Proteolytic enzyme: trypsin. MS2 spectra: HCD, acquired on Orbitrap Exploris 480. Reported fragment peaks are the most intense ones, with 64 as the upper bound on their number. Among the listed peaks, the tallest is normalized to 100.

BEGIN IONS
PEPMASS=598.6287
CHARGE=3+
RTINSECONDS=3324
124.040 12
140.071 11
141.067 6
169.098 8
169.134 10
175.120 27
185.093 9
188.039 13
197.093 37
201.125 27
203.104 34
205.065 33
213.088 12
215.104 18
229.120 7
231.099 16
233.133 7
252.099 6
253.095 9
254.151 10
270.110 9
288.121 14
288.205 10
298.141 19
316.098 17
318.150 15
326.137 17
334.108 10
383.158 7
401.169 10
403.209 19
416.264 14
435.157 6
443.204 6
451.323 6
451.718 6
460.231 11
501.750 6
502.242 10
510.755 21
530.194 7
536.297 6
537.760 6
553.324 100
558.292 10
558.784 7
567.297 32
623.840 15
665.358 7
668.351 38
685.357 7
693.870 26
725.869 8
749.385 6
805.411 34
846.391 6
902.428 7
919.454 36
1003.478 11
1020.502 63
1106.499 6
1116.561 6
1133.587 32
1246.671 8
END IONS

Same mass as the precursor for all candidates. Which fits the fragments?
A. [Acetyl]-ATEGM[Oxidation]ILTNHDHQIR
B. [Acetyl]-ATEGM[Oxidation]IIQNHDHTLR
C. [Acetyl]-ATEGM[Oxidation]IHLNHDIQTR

Option A: [Acetyl]-ATEGM[Oxidation]ILTNHDHQIR. Looking at matched b and y ions, we get 18 for A, 12 for B and 8 for C.

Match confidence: secure
Peaks accounted for: 175.120 [y1+], 197.093 [b2-H2O+], 203.104 [int TE-CO], 205.065 [int GM[Oxidation]], 213.088 [int TE-H2O], 215.104 [b2+], 231.099 [int TE], 253.095 [int HD], 270.110 [int TEG-H2O], 288.121 [int TEG], 288.205 [y2+], 316.098 [int EGM[Oxidation]-H2O], 318.150 [int GM[Oxidation]I], 326.137 [b3-H2O+], 334.108 [int EGM[Oxidation]], 383.158 [b4-H2O+], 401.169 [b4+], 403.209 [y6++], 416.264 [y3+], 435.157 [int TEGM[Oxidation]], 451.718 [y7-NH3++], 460.231 [y7++], 501.750 [y8-H2O++], 502.242 [y8-NH3++], 510.755 [y8++], 530.194 [b5-H2O+], 536.297 [y4-NH3+], 553.324 [y4+], 558.292 [y9-H2O++], 558.784 [y9-NH3++], 567.297 [y9++], 623.840 [y10++], 668.351 [y5+], 693.870 [y12-CH4SO++], 725.869 [y12++], 805.411 [y6+], 902.428 [y7-NH3+], 919.454 [y7+], 1003.478 [y8-NH3+], 1020.502 [y8+], 1116.561 [y9-NH3+], 1133.587 [y9+], 1246.671 [y10+]